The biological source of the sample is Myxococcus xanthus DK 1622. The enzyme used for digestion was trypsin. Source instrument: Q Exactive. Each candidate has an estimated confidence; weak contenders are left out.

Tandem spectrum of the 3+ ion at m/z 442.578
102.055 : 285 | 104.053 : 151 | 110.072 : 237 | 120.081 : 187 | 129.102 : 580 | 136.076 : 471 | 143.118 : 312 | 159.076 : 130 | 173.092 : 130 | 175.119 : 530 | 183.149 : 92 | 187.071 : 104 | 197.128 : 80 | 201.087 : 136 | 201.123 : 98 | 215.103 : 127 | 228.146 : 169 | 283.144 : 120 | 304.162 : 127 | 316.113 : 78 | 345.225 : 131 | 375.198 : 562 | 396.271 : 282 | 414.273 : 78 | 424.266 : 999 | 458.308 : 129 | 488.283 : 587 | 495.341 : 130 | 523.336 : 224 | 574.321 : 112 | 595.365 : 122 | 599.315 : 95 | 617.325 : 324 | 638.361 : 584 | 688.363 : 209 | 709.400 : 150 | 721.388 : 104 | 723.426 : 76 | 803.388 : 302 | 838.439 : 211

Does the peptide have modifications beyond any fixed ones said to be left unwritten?
No modifications to list.

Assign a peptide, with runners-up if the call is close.
1. RAPVVDAELAER	0.99

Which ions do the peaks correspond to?
102.055: imm. E, 159.076: DA-CO internal, 173.092: AE-CO internal, 175.119: y1, 187.071: DA internal, 197.128: PV internal, 201.087: AE internal, 215.103: VD internal, 228.146: b2, 304.162: y2, 316.113: DAE internal, 375.198: y3, 396.271: a4, 424.266: b4, 488.283: y4, 495.341: a5, 523.336: b5, 599.315: y5-H2O, 617.325: y5, 638.361: b6, 688.363: y6, 709.400: b7, 803.388: y7, 838.439: b8

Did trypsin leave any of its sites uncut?
1 found, after R1.

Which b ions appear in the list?
b2, b4, b5, b6, b7 and b8.